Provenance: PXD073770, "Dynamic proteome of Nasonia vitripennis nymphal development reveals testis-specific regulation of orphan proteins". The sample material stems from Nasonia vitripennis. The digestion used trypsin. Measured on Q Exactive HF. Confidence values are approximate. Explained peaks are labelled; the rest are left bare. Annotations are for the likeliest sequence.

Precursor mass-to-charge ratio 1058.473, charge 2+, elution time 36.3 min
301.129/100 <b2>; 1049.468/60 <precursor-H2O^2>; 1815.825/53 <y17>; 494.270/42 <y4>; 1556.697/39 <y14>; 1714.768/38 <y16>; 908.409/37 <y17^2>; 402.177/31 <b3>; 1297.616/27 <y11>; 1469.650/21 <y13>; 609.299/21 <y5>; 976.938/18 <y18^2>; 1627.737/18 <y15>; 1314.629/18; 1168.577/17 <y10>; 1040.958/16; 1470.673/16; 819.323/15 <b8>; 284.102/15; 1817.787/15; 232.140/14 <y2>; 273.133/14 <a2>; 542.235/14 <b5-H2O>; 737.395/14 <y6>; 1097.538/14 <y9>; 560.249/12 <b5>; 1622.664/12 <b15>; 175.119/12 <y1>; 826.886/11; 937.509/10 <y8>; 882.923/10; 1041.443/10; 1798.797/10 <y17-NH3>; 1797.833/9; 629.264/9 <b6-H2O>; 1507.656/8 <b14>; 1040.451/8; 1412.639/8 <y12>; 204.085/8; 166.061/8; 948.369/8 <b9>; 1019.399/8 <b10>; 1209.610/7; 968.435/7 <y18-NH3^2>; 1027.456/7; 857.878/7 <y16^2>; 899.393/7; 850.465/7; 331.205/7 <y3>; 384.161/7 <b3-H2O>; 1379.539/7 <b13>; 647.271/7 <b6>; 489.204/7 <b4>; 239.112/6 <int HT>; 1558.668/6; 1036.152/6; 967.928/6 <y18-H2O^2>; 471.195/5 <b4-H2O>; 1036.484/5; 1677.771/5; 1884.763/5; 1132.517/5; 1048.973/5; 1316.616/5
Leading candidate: YHTSASGDEAC[Carbamidomethyl]SLKDYVGR
Match confidence: confident
Mods: carbamidomethylation on C11 | Calculated monoisotopic mass: 2114.9327 Da | Share of listed intensity explained: 78% | Backbone bonds with an ion: 17 of 18 | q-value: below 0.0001 | Taxon: Nasonia vitripennis | Neutral mass: 2114.931 Da